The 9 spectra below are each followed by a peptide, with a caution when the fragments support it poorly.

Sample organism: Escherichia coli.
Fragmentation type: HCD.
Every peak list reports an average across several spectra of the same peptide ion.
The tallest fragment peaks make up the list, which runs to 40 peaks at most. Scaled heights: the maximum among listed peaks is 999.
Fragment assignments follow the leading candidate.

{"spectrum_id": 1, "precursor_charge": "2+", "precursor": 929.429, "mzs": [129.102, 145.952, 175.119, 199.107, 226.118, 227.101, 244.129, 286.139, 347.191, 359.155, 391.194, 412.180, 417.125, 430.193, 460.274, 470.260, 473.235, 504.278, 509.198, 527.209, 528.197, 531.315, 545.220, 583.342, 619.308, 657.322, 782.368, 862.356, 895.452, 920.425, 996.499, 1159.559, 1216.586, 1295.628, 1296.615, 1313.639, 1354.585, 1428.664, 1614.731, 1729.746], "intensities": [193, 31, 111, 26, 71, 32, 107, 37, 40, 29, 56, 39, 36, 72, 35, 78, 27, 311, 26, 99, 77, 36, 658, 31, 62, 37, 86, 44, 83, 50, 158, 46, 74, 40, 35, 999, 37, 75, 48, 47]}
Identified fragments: 175.12 = y1, 226.12 = b2-H2O, 227.10 = b2-NH3, 244.13 = b2, 391.19 = y3, 412.18 = b4-H2O, 417.13 = DGED internal, 430.19 = b4, 504.28 = y4, 527.21 = b5-H2O, 528.20 = b5-NH3, 545.22 = b5, 619.31 = y5, 657.32 = y11++, 782.37 = y6, 862.36 = b8, 895.45 = y7, 920.43 = precursor-H2O++, 996.50 = y8, 1159.56 = y9, 1216.59 = y10, 1295.63 = y11-H2O, 1296.62 = y11-NH3, 1313.64 = y11, 1354.59 = b12, 1428.66 = y12, 1614.73 = y14, 1729.75 = y15
Peptide call: KDGEDPGYTLYDLSER [very strong, 99%]
Modifications: none | Matched intensity: 86%

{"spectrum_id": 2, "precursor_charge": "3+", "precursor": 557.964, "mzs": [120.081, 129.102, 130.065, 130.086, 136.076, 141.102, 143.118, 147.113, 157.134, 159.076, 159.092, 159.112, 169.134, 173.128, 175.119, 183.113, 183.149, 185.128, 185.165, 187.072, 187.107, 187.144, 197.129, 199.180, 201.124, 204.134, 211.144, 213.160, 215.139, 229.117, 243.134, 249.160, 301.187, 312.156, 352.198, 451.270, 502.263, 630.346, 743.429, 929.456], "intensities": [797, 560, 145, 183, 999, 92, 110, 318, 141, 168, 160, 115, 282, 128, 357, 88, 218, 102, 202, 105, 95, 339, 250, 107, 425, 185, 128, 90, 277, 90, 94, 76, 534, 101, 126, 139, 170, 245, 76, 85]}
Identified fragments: 129.10 = y1-H2O, 130.09 = y1-NH3, 136.08 = imm(Y), 147.11 = y1, 173.13 = LS-CO internal, 183.11 = LS-H2O internal, 183.15 = LP-CO internal, 187.11 = y2-NH3, 187.14 = a2, 197.13 = b2-H2O, 201.12 = LS internal, 204.13 = y2, 211.14 = LP internal, 215.14 = b2, 243.13 = EL internal, 301.19 = y3, 352.20 = b3, 451.27 = b4, 630.35 = y6, 743.43 = y7, 929.46 = b8
Peptide call: ITHVPSMYLSELPGK [very strong, 99%]
Modifications: none | Matched intensity: 62%

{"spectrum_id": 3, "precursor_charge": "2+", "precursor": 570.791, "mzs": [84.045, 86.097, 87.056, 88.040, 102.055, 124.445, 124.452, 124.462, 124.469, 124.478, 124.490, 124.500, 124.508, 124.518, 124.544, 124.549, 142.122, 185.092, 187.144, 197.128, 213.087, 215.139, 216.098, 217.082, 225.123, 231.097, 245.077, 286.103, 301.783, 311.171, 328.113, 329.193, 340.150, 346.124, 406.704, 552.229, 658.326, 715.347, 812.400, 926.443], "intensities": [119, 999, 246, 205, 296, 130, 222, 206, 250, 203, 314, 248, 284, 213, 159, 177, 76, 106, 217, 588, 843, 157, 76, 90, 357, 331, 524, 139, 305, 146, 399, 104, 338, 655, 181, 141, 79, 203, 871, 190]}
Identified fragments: 84.05 = imm(Q-NH3), 86.10 = imm(L/I), 87.06 = imm(N), 187.14 = a2, 197.13 = b2-H2O, 215.14 = b2, 311.17 = b3-H2O, 406.70 = y8++, 658.33 = y6, 715.35 = y7, 926.44 = y9
Peptide call: ITNPGSNQGPR [very strong, 99%]
Modifications: none | Matched intensity: 27% | Source protein: Alkyl hydroperoxide reductase subunit F (ahpF, P35340) | Organism: Escherichia coli

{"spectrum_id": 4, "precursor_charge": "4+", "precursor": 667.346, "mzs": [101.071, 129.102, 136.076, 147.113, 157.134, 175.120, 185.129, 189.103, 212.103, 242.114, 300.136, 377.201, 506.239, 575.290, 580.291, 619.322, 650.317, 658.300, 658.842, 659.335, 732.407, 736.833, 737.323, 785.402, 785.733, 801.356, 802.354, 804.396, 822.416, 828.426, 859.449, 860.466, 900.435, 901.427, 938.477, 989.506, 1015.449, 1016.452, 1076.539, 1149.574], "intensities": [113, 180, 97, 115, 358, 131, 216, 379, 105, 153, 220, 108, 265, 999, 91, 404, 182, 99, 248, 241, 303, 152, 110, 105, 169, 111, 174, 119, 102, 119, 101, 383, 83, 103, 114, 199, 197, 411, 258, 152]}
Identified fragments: 101.07 = imm(Q), 129.10 = y1-H2O, 147.11 = y1, 157.13 = a2, 185.13 = b2, 575.29 = y5-NH3, 736.83 = y13++, 737.32 = y13++ M+1, 785.40 = y21+++, 785.73 = y21+++ M+1, 804.40 = y7, 900.44 = y16++
Peptide call: IAQTLLNLAKQPDAM[+15.9949]THPDGM[+15.9949]QIK [strong, 90%]
Modifications: oxidation on M15 and oxidation on M21 | Matched intensity: 33% | Source protein: DNA-binding transcriptional dual regulator CRP (crp, P0ACJ8) | Organism: Escherichia coli

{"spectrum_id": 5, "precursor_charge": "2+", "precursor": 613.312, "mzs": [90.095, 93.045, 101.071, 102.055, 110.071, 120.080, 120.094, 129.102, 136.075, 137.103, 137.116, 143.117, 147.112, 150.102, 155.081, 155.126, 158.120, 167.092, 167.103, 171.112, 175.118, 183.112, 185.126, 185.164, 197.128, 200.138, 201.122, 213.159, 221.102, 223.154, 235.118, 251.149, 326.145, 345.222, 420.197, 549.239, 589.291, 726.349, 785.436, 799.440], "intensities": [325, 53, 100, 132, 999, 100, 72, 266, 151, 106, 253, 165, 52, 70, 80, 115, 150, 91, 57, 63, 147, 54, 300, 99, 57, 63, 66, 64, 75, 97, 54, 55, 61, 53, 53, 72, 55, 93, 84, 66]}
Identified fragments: 102.06 = imm(E), 110.07 = imm(H), 175.12 = y1, 185.16 = a2, 213.16 = b2, 345.22 = y3, 589.29 = y5, 726.35 = y6
Peptide call: IVATDHEDVAR [very strong, 99%]
Modifications: none | Matched intensity: 32% | Source protein: 3-deoxy-manno-octulosonate cytidylyltransferase (kdsB, P04951) | Organism: Escherichia coli

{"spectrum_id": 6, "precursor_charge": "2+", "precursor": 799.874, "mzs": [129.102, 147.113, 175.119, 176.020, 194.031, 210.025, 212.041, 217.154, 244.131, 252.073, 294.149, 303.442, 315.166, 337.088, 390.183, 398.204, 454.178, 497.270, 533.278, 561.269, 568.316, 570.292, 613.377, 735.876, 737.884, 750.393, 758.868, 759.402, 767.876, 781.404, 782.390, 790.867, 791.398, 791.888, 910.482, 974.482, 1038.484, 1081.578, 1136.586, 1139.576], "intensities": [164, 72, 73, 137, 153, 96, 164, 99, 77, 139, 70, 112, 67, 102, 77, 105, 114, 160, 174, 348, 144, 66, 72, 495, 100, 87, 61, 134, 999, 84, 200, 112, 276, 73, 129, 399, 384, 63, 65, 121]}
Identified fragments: 129.10 = y1-H2O, 147.11 = y1, 244.13 = b2, 294.15 = y2, 315.17 = b3, 390.18 = y3-CH4SO, 398.20 = b4-CH4SO, 454.18 = y3, 497.27 = b5-CH4SO, 533.28 = a5, 561.27 = b5, 767.88 = precursor-CH4SO++, 790.87 = precursor-H2O++, 974.48 = y9-CH4SO, 1038.48 = y9, 1081.58 = b11-CH4SO
Peptide call: KDAM[+15.9949]VPM[+15.9949]GGLLC[+57.0215]M[+15.9949]K [strong, 90%]
Modifications: oxidation on M4, oxidation on M7, carbamidomethylation on C12 and oxidation on M13 | Matched intensity: 52% | Source protein: Tryptophanase (tnaA, P0A853) | Organism: Escherichia coli

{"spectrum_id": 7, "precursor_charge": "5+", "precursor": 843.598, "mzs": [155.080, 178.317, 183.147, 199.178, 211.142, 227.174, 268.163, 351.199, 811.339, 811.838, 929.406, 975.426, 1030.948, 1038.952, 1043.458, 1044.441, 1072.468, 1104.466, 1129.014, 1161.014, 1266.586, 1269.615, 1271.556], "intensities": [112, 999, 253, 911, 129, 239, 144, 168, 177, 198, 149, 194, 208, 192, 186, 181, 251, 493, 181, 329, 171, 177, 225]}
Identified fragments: 155.08 = GP internal, 183.15 = PI-CO internal, 199.18 = a2, 211.14 = PI internal, 227.17 = b2, 268.16 = GPI internal, 811.34 = y13++, 811.84 = y13++ M+1, 1038.95 = y17++, 1072.47 = y18-CH4SO++, 1104.47 = y18++, 1129.01 = y19-CH4SO++, 1161.01 = y19++, 1269.62 = b12
Peptide call: IIGATAHYVNDNLDEGPIIMQDVIHVDHTYTAEDM[+15.9949]MR [very weak, 30%]; else IIGATAHYVNDNLDEGPIIMQDVIHVDHTYTAEDMM[+15.9949]R [very weak, 25%]

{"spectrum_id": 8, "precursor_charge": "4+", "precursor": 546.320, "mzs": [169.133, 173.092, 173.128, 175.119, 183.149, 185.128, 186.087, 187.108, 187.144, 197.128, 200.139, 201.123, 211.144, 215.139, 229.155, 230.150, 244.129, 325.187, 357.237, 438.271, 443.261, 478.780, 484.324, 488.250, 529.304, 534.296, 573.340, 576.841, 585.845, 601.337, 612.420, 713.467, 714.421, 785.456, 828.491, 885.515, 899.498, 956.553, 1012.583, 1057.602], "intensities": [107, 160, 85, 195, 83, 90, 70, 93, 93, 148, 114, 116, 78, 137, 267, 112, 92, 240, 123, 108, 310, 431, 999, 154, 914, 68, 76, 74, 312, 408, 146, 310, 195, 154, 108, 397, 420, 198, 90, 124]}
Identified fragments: 169.13 = PV-CO internal, 173.09 = TA internal, 175.12 = y1, 183.15 = a2, 185.13 = LA internal, 186.09 = AN internal, 187.14 = LT-CO internal, 197.13 = PV internal, 211.14 = b2, 215.14 = LT internal, 230.15 = TK internal, 325.19 = PVQ internal, 357.24 = y6++, 438.27 = b4, 443.26 = y8++, 478.78 = y9++, 484.32 = y4, 488.25 = PVQY internal, 529.30 = y10++, 573.34 = a5, 576.84 = y11-H2O++, 585.85 = y11++, 601.34 = b5, 612.42 = y5, 713.47 = y6, 714.42 = b6, 785.46 = b7, 828.49 = y7, 885.52 = y8, 899.50 = b8, 956.55 = y9, 1012.58 = b9, 1057.60 = y10
Peptide call: IPVQYLANLLTAGDTKPVLR [very strong, 99%]
Modifications: none | Matched intensity: 90% | Source protein: Respiratory nitrate reductase 1 beta chain (narH, P11349) | Organism: Escherichia coli

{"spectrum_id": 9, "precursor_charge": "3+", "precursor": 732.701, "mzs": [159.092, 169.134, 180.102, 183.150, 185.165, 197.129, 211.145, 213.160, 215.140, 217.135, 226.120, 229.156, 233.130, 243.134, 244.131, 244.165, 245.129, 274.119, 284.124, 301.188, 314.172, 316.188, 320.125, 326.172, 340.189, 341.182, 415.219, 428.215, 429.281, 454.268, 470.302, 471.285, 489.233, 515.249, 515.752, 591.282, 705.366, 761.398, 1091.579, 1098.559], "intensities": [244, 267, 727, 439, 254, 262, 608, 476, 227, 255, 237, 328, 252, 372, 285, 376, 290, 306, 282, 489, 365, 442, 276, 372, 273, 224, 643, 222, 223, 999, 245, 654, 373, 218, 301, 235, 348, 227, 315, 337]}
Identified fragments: 197.13 = b2-CH4SO, 215.14 = y4++, 233.13 = a2, 301.19 = y3, 429.28 = y4, 489.23 = b4, 761.40 = y14++, 1091.58 = y10, 1098.56 = precursor++
Peptide call: IM[+15.9949]LDGEPYAVEASEFVKPGK [strong, 90%]
Modifications: oxidation on M2 | Matched intensity: 19% | Source protein: Elongation factor P (efp, P0A6N4) | Organism: Escherichia coli